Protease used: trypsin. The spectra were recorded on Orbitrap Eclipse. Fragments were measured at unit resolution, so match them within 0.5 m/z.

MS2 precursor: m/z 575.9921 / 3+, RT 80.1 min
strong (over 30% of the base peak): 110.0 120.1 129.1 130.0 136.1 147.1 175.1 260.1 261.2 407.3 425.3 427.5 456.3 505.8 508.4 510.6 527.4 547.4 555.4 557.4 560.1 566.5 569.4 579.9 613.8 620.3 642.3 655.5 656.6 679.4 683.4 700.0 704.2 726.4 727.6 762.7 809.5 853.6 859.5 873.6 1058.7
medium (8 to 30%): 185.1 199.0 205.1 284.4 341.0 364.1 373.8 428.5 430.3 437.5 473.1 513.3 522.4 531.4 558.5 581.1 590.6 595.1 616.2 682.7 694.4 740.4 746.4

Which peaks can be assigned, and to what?
  147.1 y1 +K
  260.1 y2 +L
  407.3 y3 +F
  508.4 y4 +T
  655.5 y5 +F
  726.4 y6 +A
  364.1 y6 2+
  873.6 y7 +M[Oxidation]
  437.5 y7 2+
  473.1 y8 2+ +A
  1058.7 y10 +GG
  456.3 b4
  555.4 b5 +V
  853.6 b9
  427.5 b9 2+
  120.1 imm(F)
  656.6 y5 iso1
  727.6 y6 iso1

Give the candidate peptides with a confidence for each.
VDKLVIGGAM[Oxidation]AFTFLK [99%]

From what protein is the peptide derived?
Phosphoglycerate kinase (PGKII, S8FB50), residues 405 to 420.

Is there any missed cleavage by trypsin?
1 left uncut: after K3.

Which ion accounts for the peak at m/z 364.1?
The m/z 364.1 peak is y6 2+, meaning the last 6 residues (AFTFLK), charge 2+.

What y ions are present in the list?
y1, y2, y3, y4, y5, y6, y7, y8 and y10.